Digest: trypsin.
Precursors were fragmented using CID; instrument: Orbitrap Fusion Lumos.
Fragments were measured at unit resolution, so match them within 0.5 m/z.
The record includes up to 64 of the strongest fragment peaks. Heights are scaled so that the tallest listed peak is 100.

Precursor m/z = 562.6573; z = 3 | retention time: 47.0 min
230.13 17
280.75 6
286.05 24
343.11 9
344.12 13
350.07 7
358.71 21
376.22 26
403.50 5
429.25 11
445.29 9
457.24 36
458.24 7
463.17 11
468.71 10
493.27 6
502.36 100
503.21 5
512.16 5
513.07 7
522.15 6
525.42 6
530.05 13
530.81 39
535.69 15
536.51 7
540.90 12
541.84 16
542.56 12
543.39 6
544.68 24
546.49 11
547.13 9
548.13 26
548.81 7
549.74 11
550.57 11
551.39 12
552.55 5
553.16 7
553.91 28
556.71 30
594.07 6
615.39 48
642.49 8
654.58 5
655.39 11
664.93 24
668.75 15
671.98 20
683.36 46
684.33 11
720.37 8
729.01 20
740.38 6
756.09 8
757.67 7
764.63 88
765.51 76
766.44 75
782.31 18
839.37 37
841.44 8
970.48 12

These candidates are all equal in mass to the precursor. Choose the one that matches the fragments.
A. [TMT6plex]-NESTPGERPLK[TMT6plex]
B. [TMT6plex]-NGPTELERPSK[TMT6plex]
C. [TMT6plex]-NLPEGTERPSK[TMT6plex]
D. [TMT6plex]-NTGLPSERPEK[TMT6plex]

C fits best. b and y ions matched: 6 for A, 10 for B, 15 for C and 9 for D.

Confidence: 99%
Peak identities: [(376.22, "y1"), (463.17, "y2"), (280.75, "y3++"), (358.71, "y4++"), (502.36, "y7++"), (615.39, "y9++"), (671.98, "y10++"), (344.12, "b1"), (457.24, "b2"), (683.36, "b4"), (740.38, "b5"), (841.44, "b6"), (970.48, "b7"), (445.29, "y2-H2O"), (493.27, "y7-H2O++"), (429.25, "a2"), (556.71, "precursor-H2O+++"), (458.24, "b2 M+1"), (684.33, "b4 M+1")]